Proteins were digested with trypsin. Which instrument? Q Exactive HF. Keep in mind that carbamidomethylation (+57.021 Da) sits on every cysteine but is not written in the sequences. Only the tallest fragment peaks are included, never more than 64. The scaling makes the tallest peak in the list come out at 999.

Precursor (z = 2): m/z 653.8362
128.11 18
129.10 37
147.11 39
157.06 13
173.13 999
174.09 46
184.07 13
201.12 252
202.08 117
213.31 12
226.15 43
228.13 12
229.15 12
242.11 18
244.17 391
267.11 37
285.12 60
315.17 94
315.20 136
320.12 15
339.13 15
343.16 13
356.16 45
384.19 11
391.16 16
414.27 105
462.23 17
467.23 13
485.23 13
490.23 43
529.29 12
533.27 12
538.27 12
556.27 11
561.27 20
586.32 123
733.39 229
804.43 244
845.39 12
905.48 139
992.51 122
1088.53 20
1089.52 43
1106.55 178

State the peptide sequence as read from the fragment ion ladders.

The 2+ precursor at m/z 653.8362 corresponds to a neutral mass of 1305.658 Da.

The y ions, taken from the C-terminus, build up from water plus a proton (19.018):
y1 147.11: +128.09 = K
y2 244.17: +97.06 = P
y3 315.20: +71.03 = A
y4 414.27: +99.07 = V
y5 529.29: +115.02 = D
y6 586.32: +57.03 = G
y7 733.39: +147.07 = F
y8 804.43: +71.04 = A
y9 905.48: +101.05 = T
y10 992.51: +87.03 = S
y11 1106.55: +114.04 = N
From the last y ion to the intact peptide (MH+): 200.12 = a gap that fits L/I + S, or T + V (order open)

In the b series, reading runs from the N-terminus and begins at a proton (1.007):
b2 201.12: +200.11 = a gap that fits L/I + S, or T + V (order open)
b3 315.17: +114.05 = N

Putting the steps together: [gap 200.11]NSTAFGDVAPK. This is not a full sequence.

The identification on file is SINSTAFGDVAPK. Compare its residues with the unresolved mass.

Gap 200.11 -> SI (200.116)
The peptide's calculated mass is 1305.656 Da.

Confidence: 99%
Ion assignments:
y1 +K: 147.11
y2 +P: 244.17
y3 +A: 315.20
y4 +V: 414.27
y5 +D: 529.29
y6 +G: 586.32
y7 +F: 733.39
y8 +A: 804.43
y9 +T: 905.48
y10 +S: 992.51
y11 +N: 1106.55
b2 +SI: 201.12
b3 +N: 315.17
y1-H2O: 129.10
y2-H2O: 226.15
y11-H2O: 1088.53
y11-NH3: 1089.52
b4-H2O: 384.19
b5-H2O: 485.23
b6-H2O: 556.27
a2: 173.13
internal NS-CO: 174.09
internal NS-H2O: 184.07
internal NS: 202.08
internal IN: 228.13
internal FGD: 320.12
internal GDVA: 343.16
internal AFGD: 391.16